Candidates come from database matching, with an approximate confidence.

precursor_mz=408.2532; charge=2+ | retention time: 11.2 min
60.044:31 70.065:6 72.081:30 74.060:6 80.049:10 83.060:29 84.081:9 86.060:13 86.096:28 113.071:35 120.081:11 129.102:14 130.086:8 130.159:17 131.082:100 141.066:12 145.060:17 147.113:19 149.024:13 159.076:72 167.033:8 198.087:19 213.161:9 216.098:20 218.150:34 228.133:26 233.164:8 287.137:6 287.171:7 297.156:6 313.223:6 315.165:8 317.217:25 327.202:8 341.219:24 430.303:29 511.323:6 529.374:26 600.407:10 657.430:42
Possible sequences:
1) ASGAVLVAK (fairly confident, 85%)
2) SAGAVLVAK (doubtful, 15%)
PTMs: none
Theoretical neutral mass: 814.4913 Da
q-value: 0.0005
Fragment ions for the first candidate: 60.04 imm S | 72.08 imm V | 84.08 imm K-NH3 | 86.10 imm L/I | 129.10 y1-H2O | 130.09 y1-NH3 | 131.08 a2 | 141.07 b2-H2O | 145.06 SG internal | 147.11 y1 | 159.08 b2 | 198.09 b3-H2O | 213.16 VL internal | 216.10 b3 | 218.15 y2 | 228.13 GAV internal | 287.14 b4 | 315.17 SGAV internal | 317.22 y3 | 341.22 GAVL internal | 430.30 y4 | 529.37 y5 | 600.41 y6 | 657.43 y7

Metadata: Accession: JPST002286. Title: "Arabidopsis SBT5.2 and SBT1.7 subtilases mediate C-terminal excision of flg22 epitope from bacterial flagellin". Experimental condition: organism: Arabidopsis thaliana; strain: Columbia; material: native 2D gel piece of submerged culture medium; genotype: wild type; medium: B5 liquid medium with 1% sucrose; extract: in-gel Lys-C/trypsin digest. enzyme=trypsin. Spectra were acquired by HCD fragmentation; the instrument was Q Exactive.